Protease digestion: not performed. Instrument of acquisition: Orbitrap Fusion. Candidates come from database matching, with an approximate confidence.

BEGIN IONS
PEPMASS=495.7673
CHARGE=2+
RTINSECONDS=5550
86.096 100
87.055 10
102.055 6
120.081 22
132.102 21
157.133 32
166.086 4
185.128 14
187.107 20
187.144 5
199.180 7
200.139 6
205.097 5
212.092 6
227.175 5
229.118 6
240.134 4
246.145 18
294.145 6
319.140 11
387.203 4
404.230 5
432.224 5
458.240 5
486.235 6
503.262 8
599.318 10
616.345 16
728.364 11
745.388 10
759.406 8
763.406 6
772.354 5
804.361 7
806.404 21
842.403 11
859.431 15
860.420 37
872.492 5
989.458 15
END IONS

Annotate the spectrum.
132.102 y(1)+ | 246.145 y(2)+ | 806.404 y(7)+ | 185.128 b(2)+ | 503.262 b(5)+ | 616.345 b(6)+ | 745.388 b(7)+ | 859.431 b(8)+ | 229.118 y(2)-NH3+ | 486.235 b(5)-NH3+ | 599.318 b(6)-NH3+ | 728.364 b(7)-NH3+ | 842.403 b(8)-NH3+ | 157.133 a(2)+ | 205.097 int FG | 319.140 int FGN | 432.224 int LFGN | 86.096 Imm-L/I | 87.055 Imm-N | 102.055 Imm-E | 120.081 Imm-F

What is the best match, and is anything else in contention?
{"ALFGNIENI": "probable", "NIFQLENL": "outside chance"}

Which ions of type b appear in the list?
b2, b5, b6, b7 and b8.

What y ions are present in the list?
y1, y2 and y7.